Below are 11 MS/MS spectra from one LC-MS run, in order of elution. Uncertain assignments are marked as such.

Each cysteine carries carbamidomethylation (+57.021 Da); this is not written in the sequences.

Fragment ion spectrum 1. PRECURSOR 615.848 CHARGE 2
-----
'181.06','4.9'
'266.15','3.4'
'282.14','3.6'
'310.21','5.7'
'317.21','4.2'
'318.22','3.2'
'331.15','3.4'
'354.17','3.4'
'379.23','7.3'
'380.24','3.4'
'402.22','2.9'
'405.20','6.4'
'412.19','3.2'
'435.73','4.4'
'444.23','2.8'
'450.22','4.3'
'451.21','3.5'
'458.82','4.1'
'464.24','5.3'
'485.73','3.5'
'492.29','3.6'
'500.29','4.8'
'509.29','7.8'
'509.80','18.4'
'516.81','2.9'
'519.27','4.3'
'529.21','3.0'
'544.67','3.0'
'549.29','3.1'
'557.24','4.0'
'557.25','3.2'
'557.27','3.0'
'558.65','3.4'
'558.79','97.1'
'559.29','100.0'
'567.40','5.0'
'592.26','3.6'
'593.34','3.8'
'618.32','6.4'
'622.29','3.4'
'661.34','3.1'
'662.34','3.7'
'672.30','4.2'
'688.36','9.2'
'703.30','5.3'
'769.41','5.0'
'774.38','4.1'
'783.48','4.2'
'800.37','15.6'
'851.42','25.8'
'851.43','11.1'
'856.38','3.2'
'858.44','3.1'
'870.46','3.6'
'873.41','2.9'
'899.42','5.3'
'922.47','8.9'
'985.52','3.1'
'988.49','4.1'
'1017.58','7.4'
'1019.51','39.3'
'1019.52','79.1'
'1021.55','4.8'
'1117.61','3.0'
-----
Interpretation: no peptide assigned

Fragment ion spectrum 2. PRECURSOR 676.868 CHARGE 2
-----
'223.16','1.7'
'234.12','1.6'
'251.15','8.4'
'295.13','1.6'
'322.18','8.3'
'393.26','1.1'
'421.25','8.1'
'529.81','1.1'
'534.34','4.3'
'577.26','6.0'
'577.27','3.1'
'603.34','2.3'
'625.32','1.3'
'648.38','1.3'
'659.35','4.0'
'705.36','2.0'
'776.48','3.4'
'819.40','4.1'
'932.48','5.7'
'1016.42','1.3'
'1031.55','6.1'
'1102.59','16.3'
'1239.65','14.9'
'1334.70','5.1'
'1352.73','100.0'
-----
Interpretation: LHAVINKPGQFE, 0.99
Fragment matches:
- a2, 223.16
- b2, 251.15
- y2, 295.13
- b3, 322.18
- a4, 393.26
- b4, 421.25
- b10²⁺, 529.81
- b5, 534.34
- b11²⁺, 603.34
- b6, 648.38
- y6, 705.36
- b7, 776.48
- y7, 819.40
- y8, 932.48
- y9, 1031.55
- y10, 1102.59
- y11, 1239.65
- parent, 1352.73

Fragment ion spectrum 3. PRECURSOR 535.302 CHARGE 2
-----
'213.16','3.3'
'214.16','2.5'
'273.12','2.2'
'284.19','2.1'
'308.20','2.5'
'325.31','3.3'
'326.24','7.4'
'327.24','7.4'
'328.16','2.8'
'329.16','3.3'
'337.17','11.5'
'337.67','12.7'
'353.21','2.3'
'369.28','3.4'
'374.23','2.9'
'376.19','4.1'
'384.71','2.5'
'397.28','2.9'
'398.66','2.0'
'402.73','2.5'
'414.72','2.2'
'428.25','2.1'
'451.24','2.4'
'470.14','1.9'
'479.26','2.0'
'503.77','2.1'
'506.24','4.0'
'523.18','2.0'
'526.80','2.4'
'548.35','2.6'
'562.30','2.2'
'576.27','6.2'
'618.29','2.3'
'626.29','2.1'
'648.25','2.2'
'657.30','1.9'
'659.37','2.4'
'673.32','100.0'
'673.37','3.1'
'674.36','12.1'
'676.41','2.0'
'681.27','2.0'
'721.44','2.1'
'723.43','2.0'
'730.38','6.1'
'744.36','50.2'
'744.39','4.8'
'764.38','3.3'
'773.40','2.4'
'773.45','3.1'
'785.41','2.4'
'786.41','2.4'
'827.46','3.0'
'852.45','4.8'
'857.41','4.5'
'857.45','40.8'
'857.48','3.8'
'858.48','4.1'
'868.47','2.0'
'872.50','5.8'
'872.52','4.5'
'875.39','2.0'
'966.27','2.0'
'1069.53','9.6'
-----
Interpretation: LVLAPAEGSGR, 0.99
Fragment matches:
- b2, 213.16
- internal-VLA, 284.19
- b3, 326.24
- y7-H2O²⁺, 328.16
- y7²⁺, 337.17
- a4, 369.28
- y4, 376.19
- b4, 397.28
- y6, 576.27
- y7, 673.32
- b7-H2O, 676.41
- y8, 744.36
- y9, 857.45

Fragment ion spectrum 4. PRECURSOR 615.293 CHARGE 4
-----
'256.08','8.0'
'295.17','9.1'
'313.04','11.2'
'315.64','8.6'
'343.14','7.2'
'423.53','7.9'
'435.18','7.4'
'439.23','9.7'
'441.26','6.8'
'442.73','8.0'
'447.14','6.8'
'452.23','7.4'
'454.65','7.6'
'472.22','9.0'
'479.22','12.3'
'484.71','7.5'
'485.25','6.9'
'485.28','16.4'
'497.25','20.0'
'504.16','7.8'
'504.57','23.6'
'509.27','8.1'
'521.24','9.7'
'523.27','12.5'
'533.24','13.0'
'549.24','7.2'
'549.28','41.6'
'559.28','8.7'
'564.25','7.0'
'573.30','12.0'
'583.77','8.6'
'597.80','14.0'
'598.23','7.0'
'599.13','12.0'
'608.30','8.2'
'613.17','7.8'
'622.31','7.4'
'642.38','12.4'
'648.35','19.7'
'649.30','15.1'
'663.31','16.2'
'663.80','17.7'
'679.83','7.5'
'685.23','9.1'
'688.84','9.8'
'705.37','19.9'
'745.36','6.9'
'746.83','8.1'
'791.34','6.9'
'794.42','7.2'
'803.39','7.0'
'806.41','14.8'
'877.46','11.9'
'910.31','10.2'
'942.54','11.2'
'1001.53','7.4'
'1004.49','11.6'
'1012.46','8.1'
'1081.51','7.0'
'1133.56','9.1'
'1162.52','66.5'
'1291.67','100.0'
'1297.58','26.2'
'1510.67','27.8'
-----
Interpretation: SHNHPSYIEPYQGAATGVGGIM[+15.9949]R, 0.99
Fragment matches:
- y9²⁺, 439.23
- y5-CH4SO, 485.28
- b9²⁺, 533.24
- y5, 549.28
- y6, 648.35
- b11²⁺, 663.31
- y14-NH3²⁺, 688.84
- y7, 705.37
- y21³⁺, 745.36
- b13-H2O²⁺, 746.83
- b14²⁺, 791.34
- y8, 806.41
- y9, 877.46
- b20²⁺, 1012.46
- y12, 1133.56
- b10, 1162.52
- b13, 1510.67

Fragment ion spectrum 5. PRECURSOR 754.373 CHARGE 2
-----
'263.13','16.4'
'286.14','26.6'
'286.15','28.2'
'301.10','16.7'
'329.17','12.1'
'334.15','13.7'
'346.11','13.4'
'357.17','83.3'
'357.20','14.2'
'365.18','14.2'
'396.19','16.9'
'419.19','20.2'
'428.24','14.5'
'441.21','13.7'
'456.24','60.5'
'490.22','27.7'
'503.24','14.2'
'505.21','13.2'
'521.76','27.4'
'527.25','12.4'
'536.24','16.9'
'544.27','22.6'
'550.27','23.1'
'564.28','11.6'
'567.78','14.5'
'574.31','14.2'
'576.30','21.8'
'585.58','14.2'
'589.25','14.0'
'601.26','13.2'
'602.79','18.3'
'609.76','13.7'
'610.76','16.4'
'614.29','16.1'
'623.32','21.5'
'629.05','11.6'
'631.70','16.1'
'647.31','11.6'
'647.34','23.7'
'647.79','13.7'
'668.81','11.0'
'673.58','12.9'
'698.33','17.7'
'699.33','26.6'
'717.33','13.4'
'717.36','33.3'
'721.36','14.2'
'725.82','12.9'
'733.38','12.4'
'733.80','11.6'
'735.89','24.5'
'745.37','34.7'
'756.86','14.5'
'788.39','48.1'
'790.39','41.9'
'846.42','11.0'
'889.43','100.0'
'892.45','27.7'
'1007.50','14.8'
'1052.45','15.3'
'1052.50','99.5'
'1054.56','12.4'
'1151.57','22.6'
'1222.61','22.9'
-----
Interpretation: ADVAVYTAQVAQ[+0.9840]DR, 0.65; or ADVAVYTAQ[+0.9840]VAQDR, 0.35
Fragment matches (first sequence):
- b3, 286.14
- b4, 357.17
- y3, 419.19
- b5, 456.24
- y10-NH3²⁺, 567.78
- y10²⁺, 576.30
- y6-H2O, 699.33
- y6, 717.36
- parent-H2O²⁺, 745.37
- y7, 788.39
- y8, 889.43
- y9, 1052.50
- y10, 1151.57
- y11, 1222.61

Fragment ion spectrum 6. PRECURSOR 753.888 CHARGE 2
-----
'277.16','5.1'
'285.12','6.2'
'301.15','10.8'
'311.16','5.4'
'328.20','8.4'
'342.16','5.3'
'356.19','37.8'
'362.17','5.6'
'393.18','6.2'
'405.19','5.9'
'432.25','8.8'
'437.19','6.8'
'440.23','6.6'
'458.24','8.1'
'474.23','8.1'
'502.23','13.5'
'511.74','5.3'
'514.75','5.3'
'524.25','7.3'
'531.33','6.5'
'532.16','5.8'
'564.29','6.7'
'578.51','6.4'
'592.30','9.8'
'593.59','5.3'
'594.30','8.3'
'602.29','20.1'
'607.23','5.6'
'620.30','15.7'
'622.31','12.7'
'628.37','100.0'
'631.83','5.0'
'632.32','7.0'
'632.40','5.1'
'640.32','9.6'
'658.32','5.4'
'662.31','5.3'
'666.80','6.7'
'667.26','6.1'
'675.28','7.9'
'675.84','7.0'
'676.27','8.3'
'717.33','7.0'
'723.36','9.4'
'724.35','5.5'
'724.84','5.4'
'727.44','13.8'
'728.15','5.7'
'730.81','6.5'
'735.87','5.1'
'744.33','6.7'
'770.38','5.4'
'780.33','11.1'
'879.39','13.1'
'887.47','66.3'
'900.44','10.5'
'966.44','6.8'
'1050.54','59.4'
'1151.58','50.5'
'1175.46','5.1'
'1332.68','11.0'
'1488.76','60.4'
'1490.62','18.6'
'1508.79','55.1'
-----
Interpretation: VGAQTYCVPVSAVR, 0.99
Fragment matches:
- internal-AQT, 301.15
- y3-NH3, 328.20
- b4, 356.19
- internal-QTY, 393.18
- y4, 432.25
- y5, 531.33
- a6, 592.30
- b6-H2O, 602.29
- b6, 620.30
- y6, 628.37
- y11²⁺, 640.32
- y12²⁺, 675.84
- y7, 727.44
- b7, 780.33
- b8, 879.39
- y8, 887.47
- y9, 1050.54
- y10, 1151.58
- b13, 1332.68

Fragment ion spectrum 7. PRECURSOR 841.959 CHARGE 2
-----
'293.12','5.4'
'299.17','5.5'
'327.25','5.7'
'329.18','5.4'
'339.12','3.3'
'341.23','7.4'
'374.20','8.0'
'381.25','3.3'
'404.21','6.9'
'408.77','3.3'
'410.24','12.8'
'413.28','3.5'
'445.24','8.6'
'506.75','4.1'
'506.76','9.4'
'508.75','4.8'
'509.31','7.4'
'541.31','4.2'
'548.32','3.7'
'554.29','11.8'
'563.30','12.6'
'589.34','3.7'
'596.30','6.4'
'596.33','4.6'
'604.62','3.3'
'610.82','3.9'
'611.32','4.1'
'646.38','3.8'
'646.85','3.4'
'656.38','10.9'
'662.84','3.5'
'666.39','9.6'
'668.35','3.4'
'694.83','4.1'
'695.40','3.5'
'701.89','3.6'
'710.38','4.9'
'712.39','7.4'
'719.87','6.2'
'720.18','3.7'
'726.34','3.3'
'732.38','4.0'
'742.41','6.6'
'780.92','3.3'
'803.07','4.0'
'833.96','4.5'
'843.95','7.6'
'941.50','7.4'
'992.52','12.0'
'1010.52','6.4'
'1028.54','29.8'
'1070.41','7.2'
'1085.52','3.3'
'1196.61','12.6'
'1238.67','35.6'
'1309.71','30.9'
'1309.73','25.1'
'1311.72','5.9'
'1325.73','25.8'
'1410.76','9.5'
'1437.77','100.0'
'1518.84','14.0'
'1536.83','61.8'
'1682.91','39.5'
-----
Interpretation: IARPDLTSSSPIAQVGA, 0.99
Fragment matches:
- internal-AQV, 299.17
- b3, 341.23
- y4, 374.20
- internal-PIAQ, 410.24
- y5, 445.24
- internal-PIAQV, 509.31
- b11-H2O²⁺, 554.29
- b11²⁺, 563.30
- b12-NH3²⁺, 611.32
- b13-NH3²⁺, 646.85
- b6, 666.39
- b14-H2O²⁺, 710.38
- y8, 742.41
- b9, 941.50
- b10-H2O, 1010.52
- b10, 1028.54
- b12, 1238.67
- b13, 1309.71
- b14, 1437.77
- b15-H2O, 1518.84
- b15, 1536.83
- parent, 1682.91

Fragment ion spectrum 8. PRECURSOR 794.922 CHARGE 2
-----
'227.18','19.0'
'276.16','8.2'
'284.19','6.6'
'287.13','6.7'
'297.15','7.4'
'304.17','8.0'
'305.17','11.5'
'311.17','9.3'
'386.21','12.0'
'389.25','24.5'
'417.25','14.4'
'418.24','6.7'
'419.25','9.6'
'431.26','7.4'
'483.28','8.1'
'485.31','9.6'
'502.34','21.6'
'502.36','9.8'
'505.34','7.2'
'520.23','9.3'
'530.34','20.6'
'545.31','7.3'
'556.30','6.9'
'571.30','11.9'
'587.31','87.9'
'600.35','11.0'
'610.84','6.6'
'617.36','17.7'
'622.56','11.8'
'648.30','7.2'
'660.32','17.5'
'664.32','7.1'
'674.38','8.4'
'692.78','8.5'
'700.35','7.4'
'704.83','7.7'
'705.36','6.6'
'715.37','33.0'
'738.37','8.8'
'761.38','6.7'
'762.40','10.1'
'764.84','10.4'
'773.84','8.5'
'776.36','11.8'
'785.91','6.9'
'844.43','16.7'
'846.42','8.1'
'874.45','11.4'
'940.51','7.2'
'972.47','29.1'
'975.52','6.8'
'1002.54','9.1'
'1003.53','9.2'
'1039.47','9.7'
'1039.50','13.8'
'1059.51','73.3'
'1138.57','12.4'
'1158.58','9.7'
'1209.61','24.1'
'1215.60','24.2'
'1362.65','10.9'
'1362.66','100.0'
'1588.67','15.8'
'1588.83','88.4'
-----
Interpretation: ILFGVSQEQPSVER, 0.99
Fragment matches:
- b2, 227.18
- y2-NH3, 287.13
- y2, 304.17
- y3-NH3, 386.21
- internal-LFGV, 417.25
- b4, 431.26
- a5, 502.34
- b5, 530.34
- y5, 587.31
- b6, 617.36
- y6, 715.37
- y13²⁺, 738.37
- parent-H2O²⁺, 785.91
- y7, 844.43
- b8, 874.45
- y8, 972.47
- b9, 1002.54
- y9, 1059.51
- y10, 1158.58
- y11, 1215.60
- y12, 1362.66
- parent, 1588.83

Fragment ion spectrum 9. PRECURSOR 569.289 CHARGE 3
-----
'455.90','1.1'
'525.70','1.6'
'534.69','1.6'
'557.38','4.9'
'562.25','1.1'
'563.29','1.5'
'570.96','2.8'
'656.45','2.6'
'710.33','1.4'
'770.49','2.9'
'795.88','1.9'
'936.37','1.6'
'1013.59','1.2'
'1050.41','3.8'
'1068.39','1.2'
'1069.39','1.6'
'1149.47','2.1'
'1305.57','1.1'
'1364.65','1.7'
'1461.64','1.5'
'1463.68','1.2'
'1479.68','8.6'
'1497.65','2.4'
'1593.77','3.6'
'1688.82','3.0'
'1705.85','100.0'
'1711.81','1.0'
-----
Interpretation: LLDQGQAGDNVGVLLR + a calcium ion in place of two protons (+37.947 Da) (site open), 0.40
Fragment matches:
- y5, 557.38
- parent-H2O³⁺, 563.29
- y6, 656.45
- y7, 770.49
- b9, 936.37
- y10, 1013.59
- b10, 1050.41
- b11, 1149.47
- b13, 1305.57
- y14, 1479.68
- parent, 1705.85

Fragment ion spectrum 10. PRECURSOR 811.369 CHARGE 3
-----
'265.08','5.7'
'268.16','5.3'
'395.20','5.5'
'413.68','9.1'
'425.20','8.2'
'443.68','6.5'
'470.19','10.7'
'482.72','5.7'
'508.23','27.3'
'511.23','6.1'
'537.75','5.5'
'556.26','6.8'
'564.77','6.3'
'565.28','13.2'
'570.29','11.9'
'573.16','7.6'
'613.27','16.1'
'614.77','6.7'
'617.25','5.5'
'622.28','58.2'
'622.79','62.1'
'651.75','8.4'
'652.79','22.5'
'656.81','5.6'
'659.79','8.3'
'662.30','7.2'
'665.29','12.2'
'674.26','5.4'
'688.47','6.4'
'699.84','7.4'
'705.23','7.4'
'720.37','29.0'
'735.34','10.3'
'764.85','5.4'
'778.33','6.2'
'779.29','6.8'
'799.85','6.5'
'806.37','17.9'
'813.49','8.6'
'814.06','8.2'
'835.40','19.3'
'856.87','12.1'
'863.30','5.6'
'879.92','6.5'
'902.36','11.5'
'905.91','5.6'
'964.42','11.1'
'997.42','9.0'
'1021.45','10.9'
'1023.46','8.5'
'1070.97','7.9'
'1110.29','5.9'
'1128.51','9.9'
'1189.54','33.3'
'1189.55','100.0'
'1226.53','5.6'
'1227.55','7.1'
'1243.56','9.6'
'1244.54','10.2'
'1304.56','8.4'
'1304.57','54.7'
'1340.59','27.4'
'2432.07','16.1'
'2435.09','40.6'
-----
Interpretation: QMGHYGPMIIDPAGEDPVAYDR, 0.99
Fragment matches:
- internal-PVA, 268.16
- internal-PAGED, 470.19
- y8²⁺, 482.72
- b9²⁺, 508.23
- y9²⁺, 511.23
- y10-H2O²⁺, 537.75
- b10-NH3²⁺, 556.26
- b10²⁺, 564.77
- internal-PMIID, 570.29
- b11-H2O²⁺, 613.27
- b5, 617.25
- b11²⁺, 622.28
- b11²⁺+i, 622.79
- y12²⁺, 652.79
- b12-NH3²⁺, 662.30
- b6, 674.26
- y6, 720.37
- y7, 835.40
- b16²⁺, 856.87
- y16²⁺, 879.92
- b8, 902.36
- y8, 964.42
- b9-H2O, 997.42
- y9, 1021.45
- b10, 1128.51
- y11, 1189.55
- b11-NH3, 1226.53
- b11, 1243.56
- y12, 1304.57
- b12, 1340.59

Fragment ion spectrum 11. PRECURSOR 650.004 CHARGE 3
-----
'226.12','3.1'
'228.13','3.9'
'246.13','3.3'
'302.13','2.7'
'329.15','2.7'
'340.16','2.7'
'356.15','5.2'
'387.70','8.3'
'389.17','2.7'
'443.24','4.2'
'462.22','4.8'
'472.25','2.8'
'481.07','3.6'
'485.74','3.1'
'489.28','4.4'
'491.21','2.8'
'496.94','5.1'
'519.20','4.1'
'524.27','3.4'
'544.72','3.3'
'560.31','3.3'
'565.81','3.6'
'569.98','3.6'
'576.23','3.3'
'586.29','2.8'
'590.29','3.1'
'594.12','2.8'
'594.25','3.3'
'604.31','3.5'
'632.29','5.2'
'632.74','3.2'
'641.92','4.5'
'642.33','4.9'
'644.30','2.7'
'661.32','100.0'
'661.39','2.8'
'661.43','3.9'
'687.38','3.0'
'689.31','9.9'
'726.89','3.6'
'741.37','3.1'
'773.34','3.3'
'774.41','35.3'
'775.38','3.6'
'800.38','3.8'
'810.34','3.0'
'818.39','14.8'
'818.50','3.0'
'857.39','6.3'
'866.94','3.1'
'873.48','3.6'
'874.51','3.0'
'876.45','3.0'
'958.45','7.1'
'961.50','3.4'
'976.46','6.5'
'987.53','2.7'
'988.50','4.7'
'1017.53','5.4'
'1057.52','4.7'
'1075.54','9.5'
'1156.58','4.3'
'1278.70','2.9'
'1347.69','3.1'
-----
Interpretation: VVTPEEYLGSVIGDLNSR, 0.90
Fragment matches:
- internal-PEE, 356.15
- y4-NH3, 472.25
- y4, 489.28
- y11²⁺, 565.81
- y5-H2O, 586.29
- y5, 604.31
- internal-PEEYL, 632.29
- y6-NH3, 644.30
- y6, 661.32
- y7, 774.41
- b7-H2O, 800.38
- b7, 818.39
- y8, 873.48
- b9, 988.50
- y10, 1017.53
- b10-H2O, 1057.52
- b10, 1075.54
- b11-H2O, 1156.58

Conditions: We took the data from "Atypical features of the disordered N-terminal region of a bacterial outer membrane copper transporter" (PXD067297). The sample material stems from Caulobacter vibrioides NA1000. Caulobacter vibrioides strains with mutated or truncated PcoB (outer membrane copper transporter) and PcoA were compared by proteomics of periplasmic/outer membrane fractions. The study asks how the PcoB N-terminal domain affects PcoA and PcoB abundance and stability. Recorded for this sample: strain: NA1000; medium: PYE. The digestion used trypsin. Run on timsTOF Pro.